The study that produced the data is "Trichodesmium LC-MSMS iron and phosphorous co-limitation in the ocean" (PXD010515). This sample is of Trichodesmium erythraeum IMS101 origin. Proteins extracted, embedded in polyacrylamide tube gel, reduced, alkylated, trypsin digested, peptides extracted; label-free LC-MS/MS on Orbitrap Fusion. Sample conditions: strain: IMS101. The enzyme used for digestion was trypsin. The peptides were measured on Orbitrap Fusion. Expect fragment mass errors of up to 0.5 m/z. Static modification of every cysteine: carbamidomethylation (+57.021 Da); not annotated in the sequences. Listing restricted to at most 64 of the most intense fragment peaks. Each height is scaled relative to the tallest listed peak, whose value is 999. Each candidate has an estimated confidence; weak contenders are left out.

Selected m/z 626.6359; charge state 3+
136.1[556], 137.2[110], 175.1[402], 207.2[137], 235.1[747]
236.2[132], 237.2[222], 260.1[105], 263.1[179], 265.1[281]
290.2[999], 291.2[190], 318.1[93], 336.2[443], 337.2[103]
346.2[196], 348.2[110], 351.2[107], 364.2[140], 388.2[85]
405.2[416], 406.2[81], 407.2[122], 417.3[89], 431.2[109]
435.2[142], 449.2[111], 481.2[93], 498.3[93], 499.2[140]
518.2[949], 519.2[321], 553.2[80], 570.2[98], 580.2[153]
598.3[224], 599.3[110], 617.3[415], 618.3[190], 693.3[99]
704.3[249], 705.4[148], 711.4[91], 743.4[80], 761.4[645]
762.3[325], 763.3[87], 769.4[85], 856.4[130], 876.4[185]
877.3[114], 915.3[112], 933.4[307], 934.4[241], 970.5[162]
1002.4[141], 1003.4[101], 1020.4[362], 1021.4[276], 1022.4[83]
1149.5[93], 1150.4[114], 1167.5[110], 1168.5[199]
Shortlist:
1. YVTYAIFSGDGSVLDDR | 98%
Modifications: none
Chemical formula: C84H124N20O29
Calculated monoisotopic mass: 1876.8843 Da
Error: +0.8 ppm
Bonds covered: 14 of 16
From protein: Phycocyanin, beta subunit (Tery_5049, Q10UW7)
Location: 92-108
Order taken from the database: Y1-V2, Y4-A5
Peak identities:
mz,ion
290.2,y2
518.2,y4
235.1,a2
761.4,y7
136.1,Imm-Y
336.2,a3
405.2,y3
617.3,y5
175.1,y1
1020.4,y10
762.3,y7 iso1
519.2,y4 iso1
933.4,y9
1021.4,y10 iso1
704.3,y6
598.3,b5
346.2,b3-H2O
618.3,y5 iso1
876.4,y8
263.1,b2
580.2,b5-H2O
705.4,y6 iso1
1002.4,b9
364.2,b3
877.3,y8 iso1
1167.5,y11
1003.4,b9 iso1
693.3,b6-H2O
570.2,a5
1149.5,y11-H2O
711.4,b6
406.2,y3 iso1
743.4,y7-H2O